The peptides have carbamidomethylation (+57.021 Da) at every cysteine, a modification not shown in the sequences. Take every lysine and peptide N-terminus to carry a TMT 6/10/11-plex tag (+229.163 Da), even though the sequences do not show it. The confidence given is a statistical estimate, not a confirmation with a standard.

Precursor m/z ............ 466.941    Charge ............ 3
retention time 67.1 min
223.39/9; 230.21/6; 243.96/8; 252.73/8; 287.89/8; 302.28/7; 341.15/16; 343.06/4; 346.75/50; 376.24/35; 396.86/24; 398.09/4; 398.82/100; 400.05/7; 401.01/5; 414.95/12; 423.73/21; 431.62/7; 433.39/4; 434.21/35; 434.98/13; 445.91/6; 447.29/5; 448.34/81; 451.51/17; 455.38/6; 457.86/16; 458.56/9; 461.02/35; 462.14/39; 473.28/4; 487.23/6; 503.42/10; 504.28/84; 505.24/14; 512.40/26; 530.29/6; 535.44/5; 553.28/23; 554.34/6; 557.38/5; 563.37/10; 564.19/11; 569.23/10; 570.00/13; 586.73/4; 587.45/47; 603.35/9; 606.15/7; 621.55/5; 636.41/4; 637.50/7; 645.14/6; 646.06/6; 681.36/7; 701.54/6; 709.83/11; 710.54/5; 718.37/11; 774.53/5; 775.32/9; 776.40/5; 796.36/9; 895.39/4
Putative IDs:
1) HSVQDVQK [very high]
Formula: C55[13C]8H105N15[15N]2O18
Calculated mass: 1397.8033 Da
Share of listed intensity explained: 51%
Cleavages seen: 6 of 7
Taxon: Rattus norvegicus
Residues the ladder does not order: H1-S2
Interpreted peaks: 376.24 (y1), 504.28 (y2), 252.73 (y2++), 603.35 (y3), 718.37 (y4), 423.73 (y5++), 473.28 (y6++), 553.28 (b3), 681.36 (b4), 341.15 (b4++), 796.36 (b5), 398.82 (b5++), 895.39 (b6), 448.34 (b6++), 512.40 (b7++), 487.23 (y2-NH3), 503.42 (b7-H2O++), 461.02 (precursor-H2O+++), 505.24 (y2 isotope), 554.34 (b3 isotope)

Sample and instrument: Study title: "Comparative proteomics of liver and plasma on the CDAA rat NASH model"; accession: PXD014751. Species of origin: Rattus norvegicus. Conditions of this sample: strain: Han Wistar (RjHan:WI); time: 12 weeks on diet; diet: CDAA and CSAA animals mixed in one TMT plex. Proteolysis: trypsin. Note that the data were acquired on Orbitrap Fusion Lumos with CID fragmentation. Fragment masses are of low resolution, good to about 0.5 m/z.